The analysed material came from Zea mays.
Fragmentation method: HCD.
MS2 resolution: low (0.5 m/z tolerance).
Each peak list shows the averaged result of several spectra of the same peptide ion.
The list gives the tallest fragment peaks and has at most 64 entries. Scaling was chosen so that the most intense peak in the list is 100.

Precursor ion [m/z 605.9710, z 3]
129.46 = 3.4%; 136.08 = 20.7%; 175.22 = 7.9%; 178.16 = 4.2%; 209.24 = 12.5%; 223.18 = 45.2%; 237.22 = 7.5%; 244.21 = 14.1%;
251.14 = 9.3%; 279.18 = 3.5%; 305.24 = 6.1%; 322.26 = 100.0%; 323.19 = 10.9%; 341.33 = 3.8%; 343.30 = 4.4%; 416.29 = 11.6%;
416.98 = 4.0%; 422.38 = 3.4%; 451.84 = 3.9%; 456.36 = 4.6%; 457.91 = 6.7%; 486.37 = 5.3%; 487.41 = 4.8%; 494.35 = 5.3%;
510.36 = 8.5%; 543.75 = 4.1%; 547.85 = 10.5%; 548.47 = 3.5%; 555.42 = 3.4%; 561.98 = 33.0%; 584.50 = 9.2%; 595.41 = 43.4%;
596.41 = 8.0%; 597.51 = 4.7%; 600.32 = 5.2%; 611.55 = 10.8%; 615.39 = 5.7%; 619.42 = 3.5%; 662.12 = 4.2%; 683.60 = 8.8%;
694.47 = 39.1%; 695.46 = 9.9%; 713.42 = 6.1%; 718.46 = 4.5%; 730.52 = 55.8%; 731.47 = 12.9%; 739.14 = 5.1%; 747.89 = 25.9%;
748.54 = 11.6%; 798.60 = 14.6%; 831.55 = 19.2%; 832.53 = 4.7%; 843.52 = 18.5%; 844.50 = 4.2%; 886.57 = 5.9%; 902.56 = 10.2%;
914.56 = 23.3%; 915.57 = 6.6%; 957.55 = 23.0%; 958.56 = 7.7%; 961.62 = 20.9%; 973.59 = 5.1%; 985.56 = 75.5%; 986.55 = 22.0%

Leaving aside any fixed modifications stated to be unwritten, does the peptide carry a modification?
No, none.

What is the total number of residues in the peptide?
Peptide length = 16 residues.

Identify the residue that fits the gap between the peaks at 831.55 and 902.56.
The residue mass of alanine (A) is 71.04, which matches the gap of 71.01.

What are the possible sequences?
RSLEEDIAAHVTGDFR
Conf.: 0.99

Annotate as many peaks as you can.
mz,ion
175.22,y1
244.21,b2
305.24,y2-NH3
322.26,y2
416.29,y7(2+)
422.38,b7(2+)
451.84,y8(2+)
457.91,b8(2+)
486.37,b4
494.35,y4
561.98,b10(2+)
595.41,y5
596.41,y5 13C
611.55,b11(2+)
615.39,b5
662.12,b12(2+)
694.47,y6
695.46,y6 13C
713.42,b6-NH3
730.52,y13(2+) or b6
747.89,b14(2+)
831.55,y7
832.53,y7 13C
843.52,b7
844.50,b7 13C
902.56,y8
914.56,b8
915.57,b8 13C
973.59,y9
985.56,b9
986.55,b9 13C

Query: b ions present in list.
b2, b4, b5, b7, b8, b9, b10, b11, b12 and b14.

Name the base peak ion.
The m/z 322.26 peak is y2, meaning the last 2 residues (FR), charge 1+.